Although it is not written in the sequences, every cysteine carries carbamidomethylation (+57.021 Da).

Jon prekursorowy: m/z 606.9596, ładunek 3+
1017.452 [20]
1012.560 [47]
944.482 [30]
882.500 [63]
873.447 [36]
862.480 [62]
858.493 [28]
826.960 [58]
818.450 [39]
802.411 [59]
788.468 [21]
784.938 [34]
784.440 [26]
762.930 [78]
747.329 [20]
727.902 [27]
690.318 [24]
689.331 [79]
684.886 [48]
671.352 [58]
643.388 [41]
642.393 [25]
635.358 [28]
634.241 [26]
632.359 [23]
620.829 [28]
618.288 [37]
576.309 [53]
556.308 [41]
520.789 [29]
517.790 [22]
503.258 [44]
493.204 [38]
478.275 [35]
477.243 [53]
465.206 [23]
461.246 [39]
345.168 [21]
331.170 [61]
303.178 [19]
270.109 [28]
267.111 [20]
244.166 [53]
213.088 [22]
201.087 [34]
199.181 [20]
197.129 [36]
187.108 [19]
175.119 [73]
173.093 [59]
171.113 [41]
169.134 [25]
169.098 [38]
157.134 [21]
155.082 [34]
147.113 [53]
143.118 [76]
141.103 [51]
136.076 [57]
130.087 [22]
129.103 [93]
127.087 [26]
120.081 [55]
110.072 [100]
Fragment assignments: y1 +R 175.119 | y2 +Q 303.178 | y4 +AE 503.258 | y5 +D 618.288 | y6 +A 689.331 | y6^2+ 345.168 | y7 +I 802.411 | y8 +A 873.447 | b9 1017.452 | b2-H2O^2+ 120.081 | b8-NH3^2+ 465.206
Peptide: KQCADLETAIADAEQR (0.90)
Modified residues: only the fixed ones
Formula: C73H123N23O29S
Error: -0.4 ppm
Bonds covered: 7 of 15
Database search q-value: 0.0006
Organism: Homo sapiens
Neutral mass: 1817.857 Da

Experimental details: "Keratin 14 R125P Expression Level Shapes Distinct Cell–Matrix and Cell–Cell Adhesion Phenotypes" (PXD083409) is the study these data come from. The specimen is from Homo sapiens. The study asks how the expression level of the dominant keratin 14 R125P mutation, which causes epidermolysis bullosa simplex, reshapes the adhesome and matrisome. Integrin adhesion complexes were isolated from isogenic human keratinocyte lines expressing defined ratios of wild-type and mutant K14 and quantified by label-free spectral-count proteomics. Conditions of this sample: material: integrin adhesion complexes from keratinocytes; time: 72 h culture; extract: DTBP-crosslinked integrin adhesion complex isolation, in-gel trypsin digestion. Enzymatic digestion was performed using trypsin. For these measurements the instrument was Q Exactive HF.